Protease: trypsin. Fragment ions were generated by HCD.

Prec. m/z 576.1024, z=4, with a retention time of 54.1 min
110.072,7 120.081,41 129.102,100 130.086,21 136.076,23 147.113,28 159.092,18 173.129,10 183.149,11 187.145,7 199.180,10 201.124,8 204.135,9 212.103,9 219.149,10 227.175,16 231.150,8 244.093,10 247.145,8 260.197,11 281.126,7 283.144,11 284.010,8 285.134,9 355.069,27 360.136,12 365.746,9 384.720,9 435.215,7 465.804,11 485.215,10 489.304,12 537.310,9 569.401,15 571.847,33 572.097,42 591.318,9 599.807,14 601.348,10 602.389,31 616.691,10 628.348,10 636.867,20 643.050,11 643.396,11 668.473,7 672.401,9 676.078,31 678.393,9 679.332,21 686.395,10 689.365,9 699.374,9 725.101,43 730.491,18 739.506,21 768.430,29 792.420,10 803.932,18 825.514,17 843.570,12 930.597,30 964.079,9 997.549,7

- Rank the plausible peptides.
  KFVLMRANIQAVSLKIQTLK
Certainty: almost certain, 99%

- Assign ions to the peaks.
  [(120.081, "F immonium"), (129.102, "y_1-H2O"), (130.086, "y_1-NH3"), (147.113, "y_1"), (260.197, "y_2"), (365.746, "y_6(2+)"), (465.804, "y_8(2+)"), (489.304, "y_4"), (571.847, "precursor-NH3(4+)"), (572.097, "precursor-NH3(4+) 13C"), (601.348, "b_10(2+)"), (602.389, "y_5"), (628.348, "b_11-NH3(2+)"), (636.867, "b_11(2+)"), (643.050, "y_17(3+)"), (676.078, "y_18(3+)"), (686.395, "b_12(2+)"), (725.101, "y_19(3+)"), (730.491, "y_6"), (843.570, "y_7"), (930.597, "y_8"), (964.079, "y_17(2+)")]

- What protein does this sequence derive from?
  Charged multivesicular body protein 2a (CHMP2A, O43633), residues 75 to 94.

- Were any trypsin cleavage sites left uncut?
  The number of missed sites is 3: after K1, R6 and K15.

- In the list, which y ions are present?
  y1, y2, y4, y5, y6, y7, y8, y17, y18 and y19.

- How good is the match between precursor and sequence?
  The error is +1.7 ppm, given a calculated m/z of 576.1014.